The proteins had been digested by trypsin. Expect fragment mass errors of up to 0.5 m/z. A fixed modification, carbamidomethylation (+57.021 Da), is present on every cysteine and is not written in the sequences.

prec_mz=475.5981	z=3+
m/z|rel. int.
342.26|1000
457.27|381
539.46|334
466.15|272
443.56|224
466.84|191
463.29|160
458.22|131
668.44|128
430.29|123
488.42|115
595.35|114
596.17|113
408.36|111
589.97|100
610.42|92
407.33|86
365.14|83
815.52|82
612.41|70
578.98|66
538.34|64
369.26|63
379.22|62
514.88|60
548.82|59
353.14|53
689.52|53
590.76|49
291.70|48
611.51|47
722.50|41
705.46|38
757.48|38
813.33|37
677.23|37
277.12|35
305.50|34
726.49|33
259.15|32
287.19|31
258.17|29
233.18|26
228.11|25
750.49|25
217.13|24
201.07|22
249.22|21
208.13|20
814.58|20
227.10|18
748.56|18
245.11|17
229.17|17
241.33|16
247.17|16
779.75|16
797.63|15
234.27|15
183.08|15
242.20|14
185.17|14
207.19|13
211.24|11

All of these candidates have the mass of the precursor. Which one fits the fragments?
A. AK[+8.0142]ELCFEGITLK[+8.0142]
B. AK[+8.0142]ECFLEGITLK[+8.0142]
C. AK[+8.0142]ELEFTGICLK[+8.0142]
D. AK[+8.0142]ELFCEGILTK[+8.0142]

A; AK[+8.0142]ELCFEGITLK[+8.0142]. The b and y ion matches total 16 for A, 12 for B, 5 for C and 11 for D.

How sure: 99%
Marked peaks: 539.46 is y5; 443.56 is b7++; 463.29 is b8-H2O++; 668.44 is y6; 488.42 is y8++; 408.36 is y7++; 610.42 is b5; 815.52 is y7; 369.26 is y3; 379.22 is b6++; 611.51 is b5 13C; 757.48 is b6